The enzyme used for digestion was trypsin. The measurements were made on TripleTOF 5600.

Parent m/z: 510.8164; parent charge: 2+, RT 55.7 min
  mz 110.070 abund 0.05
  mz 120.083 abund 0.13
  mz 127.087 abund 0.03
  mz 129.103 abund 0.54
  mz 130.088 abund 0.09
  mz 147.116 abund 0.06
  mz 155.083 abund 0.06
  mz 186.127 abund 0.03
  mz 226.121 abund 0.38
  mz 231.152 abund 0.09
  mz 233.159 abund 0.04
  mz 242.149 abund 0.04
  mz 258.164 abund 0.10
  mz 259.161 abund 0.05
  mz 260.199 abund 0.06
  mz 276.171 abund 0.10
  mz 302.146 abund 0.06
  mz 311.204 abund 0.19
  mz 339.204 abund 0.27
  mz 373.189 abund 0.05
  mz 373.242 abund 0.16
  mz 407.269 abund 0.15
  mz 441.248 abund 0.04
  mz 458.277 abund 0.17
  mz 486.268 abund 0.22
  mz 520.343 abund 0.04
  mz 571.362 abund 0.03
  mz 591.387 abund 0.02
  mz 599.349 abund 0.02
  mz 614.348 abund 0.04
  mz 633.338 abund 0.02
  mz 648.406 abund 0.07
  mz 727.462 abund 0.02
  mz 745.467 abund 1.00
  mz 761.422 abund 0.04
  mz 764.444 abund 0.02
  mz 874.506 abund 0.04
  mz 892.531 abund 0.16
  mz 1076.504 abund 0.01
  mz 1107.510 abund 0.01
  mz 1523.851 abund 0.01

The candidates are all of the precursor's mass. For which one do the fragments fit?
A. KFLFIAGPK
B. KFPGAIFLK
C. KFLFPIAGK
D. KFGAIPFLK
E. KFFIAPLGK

B

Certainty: confident
Fragment matches:
| m/z | ion |
|---|---|
| 120.083 | immonium F |
| 127.087 | PG-CO internal |
| 129.103 | y1-H2O |
| 130.088 | y1-NH3 |
| 155.083 | PG internal |
| 226.121 | PGA internal |
| 242.149 | GAI internal |
| 258.164 | b2-H2O |
| 260.199 | y2 |
| 276.171 | b2 |
| 339.204 | PGAI internal |
| 373.189 | FPGA internal |
| 407.269 | y3 |
| 486.268 | PGAIF internal |
| 520.343 | y4 |
| 591.387 | y5 |
| 648.406 | y6 |
| 745.467 | y7 |
| 761.422 | b7 |
| 874.506 | b8 |
| 892.531 | y8 |